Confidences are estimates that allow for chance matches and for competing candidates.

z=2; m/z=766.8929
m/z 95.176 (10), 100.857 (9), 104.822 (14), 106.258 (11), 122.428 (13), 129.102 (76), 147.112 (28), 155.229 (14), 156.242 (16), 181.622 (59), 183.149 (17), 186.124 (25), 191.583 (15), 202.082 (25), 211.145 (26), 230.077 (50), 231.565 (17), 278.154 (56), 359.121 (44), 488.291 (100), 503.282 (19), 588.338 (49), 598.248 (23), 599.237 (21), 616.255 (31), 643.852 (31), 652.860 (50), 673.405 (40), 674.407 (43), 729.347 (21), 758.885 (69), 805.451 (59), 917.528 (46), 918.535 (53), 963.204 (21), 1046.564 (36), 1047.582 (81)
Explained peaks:
y1: 147.112
y2: 278.154
y4: 488.291
y6: 673.405
y8: 917.528
y9: 1046.564
b2: 230.077
b3: 359.121
b5: 616.255
b6: 729.347
y1-H2O: 129.102
y11-NH3^2+: 643.852
b5-H2O: 598.248
b5-NH3: 599.237
a2: 202.082
PL-CO internal: 183.149
GK internal: 186.124
PL internal: 211.145
y8 iso1: 918.535
Hits:
1) NDEKELMGKPLMK (0.99)
Chemical formula: C65H113N17O21S2
Calculated monoisotopic mass: 1531.7738 Da
Precursor error: -1.7 ppm
Intensity explained: 57%
Bond coverage: 9 of 12
Source protein: Elongation factor 2 (LOS1, Q9ASR1)
Position in protein: 307-319
Order taken from the database: N1-D2, G8-K9, P10-L11

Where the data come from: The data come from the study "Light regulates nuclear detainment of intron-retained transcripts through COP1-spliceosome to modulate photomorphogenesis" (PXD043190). The sample originates from Arabidopsis thaliana. Sample details: genotype: DCS1 overexpression (YFP tag); treatment: immunoprecipitation bait DCS1 (YFP tag). The protease used was trypsin. How were the spectra acquired? On Orbitrap Fusion, using HCD.